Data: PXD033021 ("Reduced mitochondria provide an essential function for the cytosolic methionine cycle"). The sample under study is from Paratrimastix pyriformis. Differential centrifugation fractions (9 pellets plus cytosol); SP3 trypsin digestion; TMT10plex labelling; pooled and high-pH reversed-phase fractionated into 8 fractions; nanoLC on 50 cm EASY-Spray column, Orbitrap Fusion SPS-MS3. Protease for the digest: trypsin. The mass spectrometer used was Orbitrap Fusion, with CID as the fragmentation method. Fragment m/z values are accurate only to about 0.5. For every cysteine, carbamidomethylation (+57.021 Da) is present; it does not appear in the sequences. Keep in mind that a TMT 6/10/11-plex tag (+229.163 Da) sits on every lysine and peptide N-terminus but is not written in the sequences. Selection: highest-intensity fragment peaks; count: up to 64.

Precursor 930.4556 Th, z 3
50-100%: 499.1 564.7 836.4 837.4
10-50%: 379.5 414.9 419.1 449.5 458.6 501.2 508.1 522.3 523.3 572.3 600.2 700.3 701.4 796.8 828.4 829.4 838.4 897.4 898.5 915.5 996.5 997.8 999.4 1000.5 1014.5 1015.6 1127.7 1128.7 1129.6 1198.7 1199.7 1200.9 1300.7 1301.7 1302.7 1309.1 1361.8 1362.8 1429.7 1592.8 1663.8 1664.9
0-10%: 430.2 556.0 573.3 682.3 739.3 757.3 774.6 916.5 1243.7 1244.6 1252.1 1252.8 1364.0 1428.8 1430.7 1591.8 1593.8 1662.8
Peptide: EAAAQGASVLAYQGDEYPGCPHLR (99%)
Modified residues: only the fixed ones; Calculated mass: 2788.3442 Da; Error: +0.3 ppm; Intensity explained: 49%; Backbone bonds with an ion: 20 of 23; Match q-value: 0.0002; Observed mass: 2788.345 Da
Labelled peaks: {"414.9": "b7++", "430.2": "b2", "501.2": "b3", "522.3": "y4", "523.3": "y4 M+1", "564.7": "y9++ or b10++", "572.3": "b4", "573.3": "b4 M+1", "682.3": "y5", "700.3": "b5", "701.4": "b5 M+1", "739.3": "y6", "757.3": "b6", "796.8": "y13++", "828.4": "b7", "829.4": "b7 M+1", "836.4": "y7", "915.5": "b8", "916.5": "b8 M+1", "996.5": "b9-H2O", "999.4": "y8", "1014.5": "b9", "1127.7": "b10", "1128.7": "y9", "1129.6": "y9 M+1", "1198.7": "b11", "1243.7": "y10", "1252.1": "b22++", "1300.7": "y11", "1361.8": "b12", "1428.8": "y12", "1591.8": "y13", "1662.8": "y14"}